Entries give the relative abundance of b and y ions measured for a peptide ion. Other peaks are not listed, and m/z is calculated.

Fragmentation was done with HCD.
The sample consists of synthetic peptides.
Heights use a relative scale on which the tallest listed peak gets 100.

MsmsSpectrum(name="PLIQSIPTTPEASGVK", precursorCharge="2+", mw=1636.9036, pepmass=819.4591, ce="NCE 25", Mz=[147.113, 211.144, 246.181, 303.203, 324.228, 390.235, 452.287, 461.272, 493.761, 539.319, 550.303, 590.314, 652.403, 657.849, 687.367, 714.391, 749.456, 770.933, 788.415, 889.463, 951.551, 986.515, 1099.599, 1186.631, 1314.690, 1392.737, 1427.774, 1491.805, 1540.858], abundance=[1, 23, 1, 1, 16, 2, 20, 2, 1, 17, 1, 1, 19, 1, 8, 2, 1, 1, 2, 2, 1, 100, 7, 13, 8, 1, 3, 1, 1], ion=["y1", "b2", "y2", "y3", "b3", "y4", "b4", "y5", "y10++", "b5", "y11++", "y6", "b6", "y13++", "y7", "y14++", "b7", "y15++", "y8", "y9", "b9", "y10", "y11", "y12", "y13", "b14", "y14", "b15", "y15"])

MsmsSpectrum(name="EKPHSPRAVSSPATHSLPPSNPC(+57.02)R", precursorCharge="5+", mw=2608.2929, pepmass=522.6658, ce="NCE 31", Mz=[175.119, 216.605, 226.119, 258.145, 273.626, 335.150, 365.669, 392.876, 414.195, 432.202, 492.257, 528.274, 546.245, 557.285, 579.289, 588.810, 593.293, 594.980, 627.331, 633.277, 672.855, 723.378, 730.330, 752.375, 791.908, 827.383, 835.424, 891.966], abundance=[13, 40, 3, 4, 3, 15, 4, 2, 51, 100, 4, 12, 22, 38, 3, 9, 14, 41, 11, 16, 3, 4, 15, 8, 3, 17, 6, 8], ion=["y1", "y3++", "b6+++", "b2", "y4++", "y2", "y6++", "b11+++", "y7++", "y3", "b4", "b15+++", "y4", "b16+++", "b5", "b11++", "y17+++", "b17+++", "b18+++", "y5", "b13++", "b14++", "y6", "y21+++", "b15++", "y7", "b16++", "b17++"])

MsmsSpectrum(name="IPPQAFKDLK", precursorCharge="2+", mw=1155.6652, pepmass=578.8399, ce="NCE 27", Mz=[147.113, 211.144, 260.197, 375.224, 425.245, 436.255, 449.245, 473.771, 503.319, 505.787, 507.293, 522.298, 650.387, 654.361, 721.424, 782.456, 849.483, 897.483, 946.536, 1010.567, 1043.588], abundance=[4, 16, 14, 1, 1, 1, 1, 14, 1, 1, 1, 100, 1, 1, 3, 1, 1, 7, 45, 1, 2], ion=["y1", "b2", "y2", "y3", "y7++", "b4", "b8++", "y8++", "y4", "b9++", "b5", "y9++", "y5", "b6", "y6", "b7", "y7", "b8", "y8", "b9", "y9"])

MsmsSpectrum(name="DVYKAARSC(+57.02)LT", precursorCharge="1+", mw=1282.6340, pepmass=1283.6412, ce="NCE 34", Mz=[215.103, 378.166, 393.180, 506.261, 577.298, 636.313, 648.335, 707.350, 778.388, 804.436, 891.468, 906.483, 1051.499, 1069.546, 1164.583, 1168.614], abundance=[10, 12, 2, 8, 32, 11, 20, 8, 11, 38, 8, 7, 7, 10, 21, 100], ion=["b2", "b3", "y3", "b4", "b5", "y5", "b6", "y6", "y7", "b7", "b8", "y8", "b9", "y9", "b10", "y10"])

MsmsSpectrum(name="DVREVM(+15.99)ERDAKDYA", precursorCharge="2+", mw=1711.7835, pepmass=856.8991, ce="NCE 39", Mz=[215.103, 253.118, 371.204, 496.240, 500.246, 567.277, 573.764, 599.315, 673.330, 730.844, 746.350, 799.386, 838.405, 967.448], abundance=[80, 42, 100, 37, 47, 9, 27, 52, 36, 47, 35, 26, 40, 51], ion=["b2", "y2", "b3", "y4", "b4", "y5", "b9++", "b5", "b11++", "b12++", "b6", "y13++", "y7", "y8"])